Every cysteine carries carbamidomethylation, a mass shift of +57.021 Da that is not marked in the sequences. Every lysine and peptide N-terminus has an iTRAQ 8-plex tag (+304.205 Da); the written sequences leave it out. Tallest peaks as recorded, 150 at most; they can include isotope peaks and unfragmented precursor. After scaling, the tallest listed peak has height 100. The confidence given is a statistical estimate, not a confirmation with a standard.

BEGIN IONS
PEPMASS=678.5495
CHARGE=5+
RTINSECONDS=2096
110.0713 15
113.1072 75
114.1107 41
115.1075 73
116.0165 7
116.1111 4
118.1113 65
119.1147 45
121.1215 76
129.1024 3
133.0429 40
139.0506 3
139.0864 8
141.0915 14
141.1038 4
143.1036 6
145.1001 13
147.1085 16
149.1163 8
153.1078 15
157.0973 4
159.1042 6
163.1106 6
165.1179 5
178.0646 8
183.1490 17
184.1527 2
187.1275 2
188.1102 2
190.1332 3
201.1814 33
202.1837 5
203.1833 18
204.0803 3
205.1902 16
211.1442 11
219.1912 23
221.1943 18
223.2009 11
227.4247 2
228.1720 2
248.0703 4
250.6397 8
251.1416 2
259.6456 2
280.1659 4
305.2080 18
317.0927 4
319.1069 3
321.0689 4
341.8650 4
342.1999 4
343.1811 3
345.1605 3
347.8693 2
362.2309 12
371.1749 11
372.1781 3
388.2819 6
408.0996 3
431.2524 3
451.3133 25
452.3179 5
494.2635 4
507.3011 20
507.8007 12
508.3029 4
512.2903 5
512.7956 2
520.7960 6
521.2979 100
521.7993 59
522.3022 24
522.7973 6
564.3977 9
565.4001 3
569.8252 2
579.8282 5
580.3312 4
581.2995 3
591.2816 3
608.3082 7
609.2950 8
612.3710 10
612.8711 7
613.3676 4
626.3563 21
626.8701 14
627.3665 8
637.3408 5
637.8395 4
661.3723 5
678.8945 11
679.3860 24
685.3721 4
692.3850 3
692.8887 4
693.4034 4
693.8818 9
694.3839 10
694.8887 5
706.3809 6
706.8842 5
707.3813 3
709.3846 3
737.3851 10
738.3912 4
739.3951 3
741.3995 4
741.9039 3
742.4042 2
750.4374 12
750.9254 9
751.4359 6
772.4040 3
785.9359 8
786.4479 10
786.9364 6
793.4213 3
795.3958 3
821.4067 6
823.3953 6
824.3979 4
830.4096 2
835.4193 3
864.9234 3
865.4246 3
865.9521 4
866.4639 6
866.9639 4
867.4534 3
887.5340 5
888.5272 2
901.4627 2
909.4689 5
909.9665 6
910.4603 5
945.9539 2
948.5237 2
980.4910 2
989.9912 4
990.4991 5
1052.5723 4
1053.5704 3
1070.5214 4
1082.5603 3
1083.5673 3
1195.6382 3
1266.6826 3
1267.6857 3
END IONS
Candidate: GCSKPLCCSCALLDRDHGELK, probability 99%
Modified residues: only the fixed ones
Chemical formula: C120[13C]21H238N41[15N]3O43S4
Precursor error: -5.2 ppm
Share of listed intensity explained: 58%
Species: Capra hircus
Residues the ladder does not order: C2-S3, R15-D16, H17-E19
Peak assignments: imm H = 110.07 | tag reporter = 113.11 | tag reporter = 114.11 | tag reporter = 115.11 | tag reporter = 116.11 | tag reporter = 118.11 | tag reporter = 119.11 | tag reporter = 121.12 | imm C(cam) = 133.04 | intact tag = 305.21 | internal SCA = 319.11 | internal LLD = 342.20 | b1 = 362.23 | internal PLC = 371.17 | internal PLC isotope = 372.18 | internal CCS = 408.10 | y1 = 451.31 | y1 isotope = 452.32 | a2 = 494.26 | b4-H2O++ = 512.29 | b4-H2O++ isotope = 512.80 | b4++ = 521.30 | b4++ isotope = 521.80 | b4++ 2nd isotope = 522.30 | y2 = 564.40 | y2 isotope = 565.40 | b5++ = 569.83 | y7++ = 579.83 | y7++ isotope = 580.33 | a3 = 581.30 | b3-H2O = 591.28 | b3 = 609.30 | b6++ = 626.36 | y8++ = 637.34 | y8++ isotope = 637.84 | y9-NH3++ = 685.37 | y9++ = 693.88 | y9++ isotope = 694.38 | y9++ 2nd isotope = 694.89 | b7++ = 706.38 | b7++ isotope = 706.88 | b7++ 2nd isotope = 707.38 | y10++ = 750.44 | y11++ = 785.94 | b9-NH3++ = 821.41 | y12++ = 865.95 | y5 = 887.53 | y13++ = 909.47 | y13++ isotope = 909.97 | y13++ 2nd isotope = 910.46 | y14-H2O++ = 980.49

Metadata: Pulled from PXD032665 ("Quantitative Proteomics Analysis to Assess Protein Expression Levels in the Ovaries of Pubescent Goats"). Source organism: Capra hircus. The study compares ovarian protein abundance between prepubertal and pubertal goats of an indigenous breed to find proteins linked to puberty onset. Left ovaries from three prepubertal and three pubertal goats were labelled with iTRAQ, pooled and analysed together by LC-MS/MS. Cleaved with trypsin. For these measurements the instrument was Q Exactive HF.